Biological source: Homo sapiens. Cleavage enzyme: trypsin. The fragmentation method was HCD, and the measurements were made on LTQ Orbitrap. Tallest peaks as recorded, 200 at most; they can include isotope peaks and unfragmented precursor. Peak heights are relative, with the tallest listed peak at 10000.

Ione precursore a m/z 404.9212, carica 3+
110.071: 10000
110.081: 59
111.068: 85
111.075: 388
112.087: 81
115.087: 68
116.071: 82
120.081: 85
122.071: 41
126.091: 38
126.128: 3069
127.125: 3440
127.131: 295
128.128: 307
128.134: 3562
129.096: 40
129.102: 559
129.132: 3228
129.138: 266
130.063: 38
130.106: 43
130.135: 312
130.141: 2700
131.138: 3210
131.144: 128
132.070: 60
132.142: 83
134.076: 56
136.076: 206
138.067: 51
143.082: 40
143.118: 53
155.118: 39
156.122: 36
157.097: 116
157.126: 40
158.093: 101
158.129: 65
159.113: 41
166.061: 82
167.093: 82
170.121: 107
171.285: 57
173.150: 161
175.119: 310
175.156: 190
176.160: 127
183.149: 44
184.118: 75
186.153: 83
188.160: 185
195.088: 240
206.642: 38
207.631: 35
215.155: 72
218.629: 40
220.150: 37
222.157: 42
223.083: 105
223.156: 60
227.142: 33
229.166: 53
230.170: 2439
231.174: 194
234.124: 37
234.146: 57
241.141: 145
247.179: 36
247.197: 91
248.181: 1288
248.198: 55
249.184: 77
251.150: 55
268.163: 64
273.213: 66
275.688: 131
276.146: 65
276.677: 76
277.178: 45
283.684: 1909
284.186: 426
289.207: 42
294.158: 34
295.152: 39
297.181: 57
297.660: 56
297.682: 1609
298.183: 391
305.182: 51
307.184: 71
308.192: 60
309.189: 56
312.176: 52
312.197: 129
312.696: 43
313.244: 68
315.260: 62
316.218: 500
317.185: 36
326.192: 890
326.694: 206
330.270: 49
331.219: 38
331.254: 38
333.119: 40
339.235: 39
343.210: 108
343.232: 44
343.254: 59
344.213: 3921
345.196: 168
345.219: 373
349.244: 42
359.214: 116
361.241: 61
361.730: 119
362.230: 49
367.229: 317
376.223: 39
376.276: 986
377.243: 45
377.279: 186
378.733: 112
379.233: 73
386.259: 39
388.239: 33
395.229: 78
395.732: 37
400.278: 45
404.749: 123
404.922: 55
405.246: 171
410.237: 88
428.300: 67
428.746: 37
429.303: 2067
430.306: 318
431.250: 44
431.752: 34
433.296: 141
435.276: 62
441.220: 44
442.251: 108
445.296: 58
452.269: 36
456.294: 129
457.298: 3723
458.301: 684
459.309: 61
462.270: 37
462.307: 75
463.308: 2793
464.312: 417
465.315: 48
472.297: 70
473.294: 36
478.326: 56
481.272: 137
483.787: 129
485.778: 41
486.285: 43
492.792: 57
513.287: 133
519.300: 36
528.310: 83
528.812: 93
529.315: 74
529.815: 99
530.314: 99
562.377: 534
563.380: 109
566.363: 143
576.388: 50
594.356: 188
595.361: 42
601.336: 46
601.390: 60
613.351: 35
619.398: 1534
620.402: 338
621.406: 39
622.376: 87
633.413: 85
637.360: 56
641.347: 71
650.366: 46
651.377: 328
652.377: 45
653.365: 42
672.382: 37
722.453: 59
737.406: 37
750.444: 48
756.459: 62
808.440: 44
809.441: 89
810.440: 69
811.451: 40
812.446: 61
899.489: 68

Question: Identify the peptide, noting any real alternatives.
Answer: (tmt)-NIHGVSK(tmt)
Reliability: 99%
Alternatives: none close

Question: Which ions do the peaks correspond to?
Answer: 376.28 y1 +K(tmt); 463.31 y2 +S; 562.38 y3 +V; 619.40 y4 +G; 756.46 y5 +H; 378.73 y5 2+; 435.28 y6 2+ +I; 344.21 b1 +(tmt)-N; 457.30 b2 +I; 594.36 b3 +H; 297.68 b3 2+; 651.38 b4 +G; 326.19 b4 2+; 750.44 b5 +V; 445.30 y2-H2O; 223.16 y2-H2O 2+; 601.39 y4-H2O; 317.19 b4-H2O 2+; 410.24 b6-H2O 2+; 316.22 a1; 429.30 a2; 566.36 a3; 722.45 a5; 404.92 prec 3+; 129.10 int(GV-CO); 157.10 int(GV); 167.09 int(HG-CO); 195.09 int(HG); 251.15 int(IH); 294.16 int(HGV); 110.07 Imm-H; 230.17 intact tag; 126.13 reporter ion; 127.13 reporter ion; 127.13 reporter ion; 128.13 reporter ion; 128.13 reporter ion; 129.13 reporter ion; 129.14 reporter ion; 130.14 reporter ion; 130.14 reporter ion; 131.14 reporter ion; 131.14 reporter ion; 111.08 Imm-H isotope; 132.14 reporter ion isotope; 231.17 intact tag isotope; 298.18 b3 2+ isotope; 326.69 b4 2+ isotope; 345.22 b1 isotope; 377.28 y1 isotope; 379.23 y5 2+ isotope; 430.31 a2 isotope; 458.30 b2 isotope; 459.31 b2 2nd isotope; 464.31 y2 isotope; 465.32 y2 2nd isotope; 563.38 y3 isotope; 595.36 b3 isotope; 620.40 y4 isotope; 621.41 y4 2nd isotope; 652.38 b4 isotope

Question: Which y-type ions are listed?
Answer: y1, y2, y3, y4, y5 and y6.

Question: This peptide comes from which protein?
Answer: NEDD4-binding protein 2 (N4BP2, Q86UW6), residues 557 to 563.

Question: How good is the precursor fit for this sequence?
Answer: Computed m/z 404.9203, giving +2.1 ppm error.